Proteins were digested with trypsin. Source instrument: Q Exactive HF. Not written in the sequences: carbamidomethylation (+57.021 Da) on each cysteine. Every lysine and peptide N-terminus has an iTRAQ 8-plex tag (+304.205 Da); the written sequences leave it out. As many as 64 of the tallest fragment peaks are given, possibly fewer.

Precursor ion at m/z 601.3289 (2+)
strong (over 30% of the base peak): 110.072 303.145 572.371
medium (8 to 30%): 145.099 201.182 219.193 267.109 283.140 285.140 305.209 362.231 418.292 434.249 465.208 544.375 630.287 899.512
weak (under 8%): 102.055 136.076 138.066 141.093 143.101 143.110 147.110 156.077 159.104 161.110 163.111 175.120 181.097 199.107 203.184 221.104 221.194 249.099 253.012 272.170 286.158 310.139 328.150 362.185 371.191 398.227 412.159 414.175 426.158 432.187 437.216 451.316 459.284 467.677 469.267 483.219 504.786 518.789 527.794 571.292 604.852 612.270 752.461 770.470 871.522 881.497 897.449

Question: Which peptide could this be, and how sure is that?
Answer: GPIPTEHF
Match probability: 0.98

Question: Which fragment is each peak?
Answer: 102.06 (imm. E), 110.07 (imm. H), 181.10 (int PT-H2O), 199.11 (int PT), 249.10 (int EH-H2O), 267.11 (int EH), 303.15 (y2), 310.14 (int PTE-H2O), 328.15 (int PTE), 362.23 (b1), 414.18 (y3-H2O), 432.19 (y3), 459.28 (b2), 465.21 (int PTEH), 518.79 (b7²⁺), 544.38 (a3), 572.37 (b3), 630.29 (y5), 752.46 (b5-H2O), 770.47 (b5), 871.52 (a6), 881.50 (b6-H2O), 899.51 (b6)